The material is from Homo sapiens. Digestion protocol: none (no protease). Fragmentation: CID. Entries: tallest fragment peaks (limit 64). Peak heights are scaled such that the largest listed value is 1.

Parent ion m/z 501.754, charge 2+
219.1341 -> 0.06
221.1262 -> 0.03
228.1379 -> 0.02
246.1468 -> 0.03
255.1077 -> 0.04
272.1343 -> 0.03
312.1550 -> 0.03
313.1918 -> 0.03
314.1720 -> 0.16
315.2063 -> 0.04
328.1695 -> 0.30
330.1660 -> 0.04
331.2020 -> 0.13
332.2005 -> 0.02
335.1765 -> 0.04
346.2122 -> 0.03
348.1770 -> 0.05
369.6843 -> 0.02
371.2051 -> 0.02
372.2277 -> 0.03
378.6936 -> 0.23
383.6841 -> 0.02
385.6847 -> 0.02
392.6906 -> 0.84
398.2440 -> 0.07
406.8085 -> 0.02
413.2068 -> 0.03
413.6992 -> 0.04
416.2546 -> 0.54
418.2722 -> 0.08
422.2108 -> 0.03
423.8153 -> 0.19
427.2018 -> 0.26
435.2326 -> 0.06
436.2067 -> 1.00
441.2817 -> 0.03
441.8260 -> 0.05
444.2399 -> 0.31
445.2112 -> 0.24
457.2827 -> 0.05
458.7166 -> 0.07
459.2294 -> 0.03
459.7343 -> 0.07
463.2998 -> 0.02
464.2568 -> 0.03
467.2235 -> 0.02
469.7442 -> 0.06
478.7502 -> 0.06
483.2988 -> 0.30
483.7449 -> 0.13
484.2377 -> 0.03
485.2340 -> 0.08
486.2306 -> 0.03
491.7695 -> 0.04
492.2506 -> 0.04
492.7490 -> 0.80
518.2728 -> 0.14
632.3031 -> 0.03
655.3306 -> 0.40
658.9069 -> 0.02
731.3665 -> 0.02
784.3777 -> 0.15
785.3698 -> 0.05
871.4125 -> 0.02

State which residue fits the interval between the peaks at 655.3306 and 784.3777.
The gap equals 129.0471 and corresponds to glutamate (E), which has a residue mass of 129.0426.

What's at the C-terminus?
Leucine or isoleucine (L/I).

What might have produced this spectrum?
{"DRVFHESI": "99%"}

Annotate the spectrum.
y2 at 219.13, y3 at 348.18, y4 at 485.23, y5 at 632.30, y6 at 731.37, y7 2+ at 444.24, b2 at 272.13, b3 at 371.21, b4 at 518.27, b5 at 655.33, b5 2+ at 328.17, b6 at 784.38, b6 2+ at 392.69, b7 at 871.41, b7 2+ at 436.21, y3-H2O at 330.17, y4-H2O at 467.22, y7-H2O 2+ at 435.23, b2-NH3 at 255.11, b6-H2O 2+ at 383.68, b7-H2O 2+ at 427.20, precursor-H2O 2+ at 492.75

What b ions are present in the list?
b2, b3, b4, b5, b6 and b7.

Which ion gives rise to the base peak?
You are looking at b7 2+ at m/z 436.2067, which corresponds to the first 7 residues (DRVFHES), charge 2+.